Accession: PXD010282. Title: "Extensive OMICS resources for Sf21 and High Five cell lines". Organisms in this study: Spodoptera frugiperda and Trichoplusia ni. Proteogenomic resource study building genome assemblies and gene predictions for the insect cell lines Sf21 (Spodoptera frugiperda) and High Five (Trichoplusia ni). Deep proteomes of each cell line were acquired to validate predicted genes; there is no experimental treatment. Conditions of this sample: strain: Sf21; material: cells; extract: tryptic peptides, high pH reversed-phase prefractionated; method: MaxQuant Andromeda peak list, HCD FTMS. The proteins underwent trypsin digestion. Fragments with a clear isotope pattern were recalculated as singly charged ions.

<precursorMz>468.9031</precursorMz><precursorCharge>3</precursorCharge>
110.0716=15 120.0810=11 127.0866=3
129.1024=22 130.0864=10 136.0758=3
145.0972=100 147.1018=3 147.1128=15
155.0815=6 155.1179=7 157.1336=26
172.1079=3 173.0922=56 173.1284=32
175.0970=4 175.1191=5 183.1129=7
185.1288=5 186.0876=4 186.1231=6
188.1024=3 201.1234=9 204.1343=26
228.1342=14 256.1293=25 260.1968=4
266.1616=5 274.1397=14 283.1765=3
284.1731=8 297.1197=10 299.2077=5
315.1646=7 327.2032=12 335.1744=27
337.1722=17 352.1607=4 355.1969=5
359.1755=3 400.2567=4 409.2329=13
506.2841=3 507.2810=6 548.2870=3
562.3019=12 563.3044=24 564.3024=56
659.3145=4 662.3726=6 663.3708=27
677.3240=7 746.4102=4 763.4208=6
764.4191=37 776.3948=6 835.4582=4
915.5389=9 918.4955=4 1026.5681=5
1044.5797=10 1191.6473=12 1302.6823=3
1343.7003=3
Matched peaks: y1 = 147.1128, y2 = 284.1731, y4 = 548.2870, y5 = 677.3240, y6 = 776.3948, b2 = 185.1288, y1-H2O = 129.1024, y1-NH3 = 130.0864, y2-H2O = 266.1616, y5-H2O = 659.3145, a2 = 157.1336, immonium H = 110.0716, immonium Y = 136.0758
Assignment: ALQANMVETYHK - highly likely
Monoisotopic mass: 1403.6867 Da | Precursor error: +0.5 ppm | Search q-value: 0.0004 | Source protein: Glutathione S-transferase GST omega1 (SFRICE010915.2, A0A2H1WH63) | Neutral mass: 1403.687 Da | Cleavage: one end was not made by the enzyme | Stretches of unproven order: A1-L2, Q3-M6, T9-Y10